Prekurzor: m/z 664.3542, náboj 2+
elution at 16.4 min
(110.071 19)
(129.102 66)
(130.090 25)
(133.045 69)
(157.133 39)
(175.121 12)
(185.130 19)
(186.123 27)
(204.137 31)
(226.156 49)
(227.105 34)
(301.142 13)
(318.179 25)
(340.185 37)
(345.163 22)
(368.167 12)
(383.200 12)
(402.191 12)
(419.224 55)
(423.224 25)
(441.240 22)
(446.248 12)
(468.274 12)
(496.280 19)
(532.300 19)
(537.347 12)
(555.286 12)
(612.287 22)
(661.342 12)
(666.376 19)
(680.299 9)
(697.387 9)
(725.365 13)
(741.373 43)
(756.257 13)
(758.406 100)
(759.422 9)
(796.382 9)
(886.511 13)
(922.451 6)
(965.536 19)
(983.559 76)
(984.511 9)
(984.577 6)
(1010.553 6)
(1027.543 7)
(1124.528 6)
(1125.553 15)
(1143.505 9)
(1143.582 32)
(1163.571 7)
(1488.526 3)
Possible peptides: {"ALC[Carbamidomethyl]PKPEITNGK": "very high, 99%"}
Theoretical neutral mass: 1326.6966 Da
Protein's organism: Oryctolagus cuniculus
Measured neutral mass: 1326.694 Da
Residues whose order the peaks leave open: A1-L2, G11-K12
Annotation:
(110.071 19) [unknown]
(129.102 66) [y1-H2O]
(130.090 25) [unknown]
(133.045 69) [imm(C(cam))]
(157.133 39) [a2]
(175.121 12) [unknown]
(185.130 19) [b2]
(186.123 27) [y2-H2O]
(204.137 31) [y2]
(226.156 49) [PK internal]
(227.105 34) [PE internal]
(301.142 13) [unknown]
(318.179 25) [y3]
(340.185 37) [unknown]
(345.163 22) [b3]
(368.167 12) [unknown]
(383.200 12) [unknown]
(402.191 12) [y4-NH3]
(419.224 55) [y4]
(423.224 25) [unknown]
(441.240 22) [PEIT internal]
(446.248 12) [b8-H2O²⁺]
(468.274 12) [unknown]
(496.280 19) [unknown]
(532.300 19) [y5]
(537.347 12) [unknown]
(555.286 12) [unknown]
(612.287 22) [unknown]
(661.342 12) [y6]
(666.376 19) [unknown]
(680.299 9) [unknown]
(697.387 9) [unknown]
(725.365 13) [unknown]
(741.373 43) [y7-NH3]
(756.257 13) [unknown]
(758.406 100) [y7]
(759.422 9) [unknown]
(796.382 9) [unknown]
(886.511 13) [y8]
(922.451 6) [unknown]
(965.536 19) [y9-H2O]
(983.559 76) [y9]
(984.511 9) [unknown]
(984.577 6) [unknown]
(1010.553 6) [b9]
(1027.543 7) [unknown]
(1124.528 6) [unknown]
(1125.553 15) [y10-H2O]
(1143.505 9) [unknown]
(1143.582 32) [y10]
(1163.571 7) [b11-H2O]
(1488.526 3) [unknown]

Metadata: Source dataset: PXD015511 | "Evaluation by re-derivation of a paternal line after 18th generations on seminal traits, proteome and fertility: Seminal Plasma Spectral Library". organism=Oryctolagus cuniculus. Digestion enzyme: trypsin. Spectra were acquired on TripleTOF 5600.